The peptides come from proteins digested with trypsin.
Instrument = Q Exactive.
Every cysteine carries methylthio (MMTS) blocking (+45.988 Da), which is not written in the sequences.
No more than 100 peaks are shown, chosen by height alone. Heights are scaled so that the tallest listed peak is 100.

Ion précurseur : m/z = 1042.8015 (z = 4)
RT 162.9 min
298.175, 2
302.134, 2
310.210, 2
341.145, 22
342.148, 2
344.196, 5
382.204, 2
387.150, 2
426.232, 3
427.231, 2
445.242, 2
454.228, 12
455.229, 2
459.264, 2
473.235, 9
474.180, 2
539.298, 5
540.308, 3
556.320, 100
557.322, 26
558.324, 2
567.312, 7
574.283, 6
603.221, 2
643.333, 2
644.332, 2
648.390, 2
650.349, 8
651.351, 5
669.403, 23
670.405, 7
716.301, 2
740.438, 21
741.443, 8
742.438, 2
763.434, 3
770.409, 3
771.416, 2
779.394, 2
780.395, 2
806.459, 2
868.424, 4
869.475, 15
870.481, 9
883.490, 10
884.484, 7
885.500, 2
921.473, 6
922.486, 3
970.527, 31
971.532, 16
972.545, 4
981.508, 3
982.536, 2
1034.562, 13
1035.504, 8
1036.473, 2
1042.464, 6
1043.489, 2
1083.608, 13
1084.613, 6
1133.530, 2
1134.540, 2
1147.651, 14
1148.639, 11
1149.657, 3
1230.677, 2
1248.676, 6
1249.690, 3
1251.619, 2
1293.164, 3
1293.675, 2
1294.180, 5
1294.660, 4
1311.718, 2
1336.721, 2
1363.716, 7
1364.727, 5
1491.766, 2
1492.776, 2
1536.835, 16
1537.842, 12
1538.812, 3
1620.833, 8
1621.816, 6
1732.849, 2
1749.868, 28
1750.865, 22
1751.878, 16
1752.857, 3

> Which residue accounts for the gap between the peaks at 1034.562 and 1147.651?
The peaks are 113.089 apart, matching leucine or isoleucine (L/I) with residue mass 113.084.

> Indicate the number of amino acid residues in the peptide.
It has 38 residues.

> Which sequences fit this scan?
- LVQGLHSADILTDQEEPFVETPVLPQDLLTEAIPGNIR | 99%

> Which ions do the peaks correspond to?
int(TPV) = 298.175 | int(TEA) = 302.134 | int(PVL) = 310.210 | int(PQD) = 341.145 | int(PQD) 13C = 342.148 | int(PFV) = 344.196 | int(QEE) = 387.150 | y8-18(2+) = 426.232 | int(LPQD) = 454.228 | int(LPQD) 13C = 455.229 | y4 = 459.264 | int(EPFV) = 473.235 | int(TDQE) = 474.180 | y5-17 = 539.298 | y5 = 556.320 | y5 13C = 557.322 | y5 13C2 = 558.324 | int(PQDLL) = 567.312 | int(PFVET) = 574.283 | b6 = 648.390 | int(PVLPQD) = 650.349 | int(PVLPQD) 13C = 651.351 | y6 = 669.403 | y6 13C = 670.405 | y7 = 740.438 | y7 13C = 741.443 | b8 = 806.459 | y8 = 869.475 | y8 13C = 870.481 | b9 = 921.473 | y9 = 970.527 | y9 13C = 971.532 | b10 = 1034.562 | y10 = 1083.608 | y10 13C = 1084.613 | b11 = 1147.651 | b12-18 = 1230.677 | b12 = 1248.676 | b12 13C = 1249.690 | b23-17(2+) = 1251.619 | y12 = 1311.718 | b13 = 1363.716 | b13 13C = 1364.727 | b14 = 1491.766 | b14 13C = 1492.776 | y14 = 1536.835 | y14 13C = 1537.842 | b15 = 1620.833 | b16-17 = 1732.849 | b16 = 1749.868 | b16 13C = 1750.865 | b16 13C2 = 1751.878

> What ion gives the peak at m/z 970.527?
The peak at m/z 970.527 is assigned to y9, which represents the last 9 residues (TEAIPGNIR), charge 1+.